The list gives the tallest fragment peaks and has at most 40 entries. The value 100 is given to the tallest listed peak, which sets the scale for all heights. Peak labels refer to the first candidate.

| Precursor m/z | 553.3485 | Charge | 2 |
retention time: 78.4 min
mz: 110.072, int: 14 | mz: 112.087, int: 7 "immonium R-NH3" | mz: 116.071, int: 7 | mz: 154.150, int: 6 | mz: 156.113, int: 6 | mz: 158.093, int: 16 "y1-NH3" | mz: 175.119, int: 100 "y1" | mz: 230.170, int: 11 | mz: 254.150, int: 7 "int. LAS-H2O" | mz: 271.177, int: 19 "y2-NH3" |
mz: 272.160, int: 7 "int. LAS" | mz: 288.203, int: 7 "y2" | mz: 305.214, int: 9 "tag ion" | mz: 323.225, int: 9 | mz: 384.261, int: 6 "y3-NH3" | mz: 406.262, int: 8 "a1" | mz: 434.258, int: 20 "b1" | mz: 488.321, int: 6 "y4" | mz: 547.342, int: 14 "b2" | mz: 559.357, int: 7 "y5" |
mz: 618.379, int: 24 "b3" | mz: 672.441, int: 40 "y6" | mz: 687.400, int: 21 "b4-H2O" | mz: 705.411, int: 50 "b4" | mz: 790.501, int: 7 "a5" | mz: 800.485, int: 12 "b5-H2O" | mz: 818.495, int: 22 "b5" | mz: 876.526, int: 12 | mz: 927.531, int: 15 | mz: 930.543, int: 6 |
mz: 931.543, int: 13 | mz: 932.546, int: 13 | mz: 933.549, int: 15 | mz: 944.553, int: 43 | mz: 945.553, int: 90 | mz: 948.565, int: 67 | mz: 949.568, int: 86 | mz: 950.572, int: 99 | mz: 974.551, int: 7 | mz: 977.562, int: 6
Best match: (tmtpro)-ELASLLR (prob. 75%) / (tmtpro)-EIASLIR (prob. 20%)
Measured neutral mass: 1104.682 Da

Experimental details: Sample details: organism: Homo sapiens; influenza A virus; strain: A549; material: cells; fraction: F14. Proteins were proteolysed with trypsin. Fragmented using HCD.